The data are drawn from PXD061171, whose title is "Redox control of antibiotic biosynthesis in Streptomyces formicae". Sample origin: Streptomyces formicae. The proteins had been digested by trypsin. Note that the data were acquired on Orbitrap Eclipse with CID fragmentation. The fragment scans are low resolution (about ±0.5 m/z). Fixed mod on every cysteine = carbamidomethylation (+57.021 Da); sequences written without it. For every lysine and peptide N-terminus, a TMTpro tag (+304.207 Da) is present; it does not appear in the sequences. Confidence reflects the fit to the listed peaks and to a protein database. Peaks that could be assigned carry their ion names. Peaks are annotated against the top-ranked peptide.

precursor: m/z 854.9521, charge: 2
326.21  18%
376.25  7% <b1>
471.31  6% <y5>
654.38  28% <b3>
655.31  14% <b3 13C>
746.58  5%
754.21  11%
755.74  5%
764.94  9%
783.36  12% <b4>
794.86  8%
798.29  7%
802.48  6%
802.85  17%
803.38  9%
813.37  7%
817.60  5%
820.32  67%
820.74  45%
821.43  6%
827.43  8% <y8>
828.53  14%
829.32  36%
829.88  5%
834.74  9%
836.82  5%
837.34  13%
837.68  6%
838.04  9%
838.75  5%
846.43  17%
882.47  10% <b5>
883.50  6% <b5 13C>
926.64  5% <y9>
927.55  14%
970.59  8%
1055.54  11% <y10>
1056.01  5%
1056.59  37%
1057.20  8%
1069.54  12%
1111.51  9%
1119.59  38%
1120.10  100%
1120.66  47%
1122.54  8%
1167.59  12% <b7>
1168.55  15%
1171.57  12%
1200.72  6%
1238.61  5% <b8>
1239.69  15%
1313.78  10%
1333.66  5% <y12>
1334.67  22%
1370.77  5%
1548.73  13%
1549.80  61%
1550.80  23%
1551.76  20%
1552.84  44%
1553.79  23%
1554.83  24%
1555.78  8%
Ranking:
#1 AYDEVWVAGPAAR (confidence 0.90)
Modifications: only the fixed ones
Elemental formula: C72[13C]7H118N18[15N]2O22
Explained intensity: 12%
Cleavages seen: 6 of 12
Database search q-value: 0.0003
Protein: Putative integral membrane protein (KY5_2710, A0A291Q851)
Order not fixed by the main ion series: Y2-D3, W6-V7, G9-R13